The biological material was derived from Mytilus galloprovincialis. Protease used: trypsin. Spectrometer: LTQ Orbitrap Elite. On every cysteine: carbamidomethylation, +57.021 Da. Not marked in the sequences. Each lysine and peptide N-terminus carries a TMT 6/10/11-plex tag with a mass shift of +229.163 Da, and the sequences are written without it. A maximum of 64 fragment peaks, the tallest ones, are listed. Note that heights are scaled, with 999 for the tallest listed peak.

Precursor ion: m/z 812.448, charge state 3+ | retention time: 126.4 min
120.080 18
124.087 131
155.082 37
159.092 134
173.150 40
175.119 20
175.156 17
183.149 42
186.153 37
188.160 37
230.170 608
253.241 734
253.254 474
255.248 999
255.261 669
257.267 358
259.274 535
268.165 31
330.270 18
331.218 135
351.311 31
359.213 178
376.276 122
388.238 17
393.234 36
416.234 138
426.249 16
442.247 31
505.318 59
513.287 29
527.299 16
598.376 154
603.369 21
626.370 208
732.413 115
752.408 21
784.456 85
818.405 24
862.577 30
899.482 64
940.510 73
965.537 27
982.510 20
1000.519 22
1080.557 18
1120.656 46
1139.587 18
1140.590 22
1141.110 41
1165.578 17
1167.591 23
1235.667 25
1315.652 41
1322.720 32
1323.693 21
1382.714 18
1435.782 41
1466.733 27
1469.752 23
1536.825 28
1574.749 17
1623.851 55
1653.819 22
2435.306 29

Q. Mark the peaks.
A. y1 +K at 376.276, y2 +E at 505.318, y3 +K at 862.577, y5 +EE at 1120.656, y7 +SD at 1322.720, b1 +E at 359.213, b2 +G at 416.234, b3 +P at 513.287, b4 +L at 626.370, b6 +WS at 899.482, b7 +T at 1000.519, b7-18 at 982.510, a1 at 331.218, a2 at 388.238, a4 at 598.376, immonium W at 159.092, cleaved tag at 230.170

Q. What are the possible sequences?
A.
  EGPLWSTLSDEEKEK | firm, 99%

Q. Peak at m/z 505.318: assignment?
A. Peak m/z 505.318 -> y2: the last 2 residues (EK), charge 1+.

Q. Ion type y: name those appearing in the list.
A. y1, y2, y3, y5 and y7.

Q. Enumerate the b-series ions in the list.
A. b1, b2, b3, b4, b6 and b7.

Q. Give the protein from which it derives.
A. HMG box domain-containing protein (MGAL_10B092212A, A0A8B6GU25), residues 101 to 115.